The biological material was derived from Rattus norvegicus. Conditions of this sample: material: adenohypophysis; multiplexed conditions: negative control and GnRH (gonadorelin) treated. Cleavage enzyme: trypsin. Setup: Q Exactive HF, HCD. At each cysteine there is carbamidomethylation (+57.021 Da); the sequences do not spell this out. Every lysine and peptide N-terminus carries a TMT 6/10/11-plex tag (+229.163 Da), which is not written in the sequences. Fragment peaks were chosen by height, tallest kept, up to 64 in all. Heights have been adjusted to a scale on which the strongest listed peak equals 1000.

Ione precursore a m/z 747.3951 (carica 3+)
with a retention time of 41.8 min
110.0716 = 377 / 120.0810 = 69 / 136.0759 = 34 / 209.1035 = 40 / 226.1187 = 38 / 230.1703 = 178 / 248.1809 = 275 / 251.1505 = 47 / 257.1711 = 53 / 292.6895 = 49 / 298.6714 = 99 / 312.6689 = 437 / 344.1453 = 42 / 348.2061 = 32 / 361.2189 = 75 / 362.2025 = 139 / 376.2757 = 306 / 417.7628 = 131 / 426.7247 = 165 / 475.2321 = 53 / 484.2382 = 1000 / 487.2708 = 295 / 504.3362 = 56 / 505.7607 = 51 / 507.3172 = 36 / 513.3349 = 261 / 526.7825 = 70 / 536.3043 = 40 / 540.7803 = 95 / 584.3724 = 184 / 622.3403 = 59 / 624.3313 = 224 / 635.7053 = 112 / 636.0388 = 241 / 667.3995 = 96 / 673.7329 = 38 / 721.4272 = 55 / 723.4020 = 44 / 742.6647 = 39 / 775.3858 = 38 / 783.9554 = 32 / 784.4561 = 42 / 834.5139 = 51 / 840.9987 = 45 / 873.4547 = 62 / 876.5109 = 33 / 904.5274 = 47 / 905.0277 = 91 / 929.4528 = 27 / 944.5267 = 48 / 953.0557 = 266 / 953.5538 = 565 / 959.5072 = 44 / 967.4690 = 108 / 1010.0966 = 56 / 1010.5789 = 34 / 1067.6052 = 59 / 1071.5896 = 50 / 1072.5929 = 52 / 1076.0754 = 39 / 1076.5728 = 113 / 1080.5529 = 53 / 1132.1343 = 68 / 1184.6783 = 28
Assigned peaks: y8 (873.4547), y9 2+ +H (505.7607), b5 (775.3858), b7 +LA (959.5072), b8 +I (1072.5929), imm H (110.0716), tag ion (230.1703)
Suggested sequence: EDLMGLAIGTHGSNIQQAR - probable, 90%
Modifications: only the fixed ones
Elemental formula: C91[13C]4H159N28[15N]O31S
Monoisotopic mass: 2239.1582 Da
Mass error: +2.3 ppm
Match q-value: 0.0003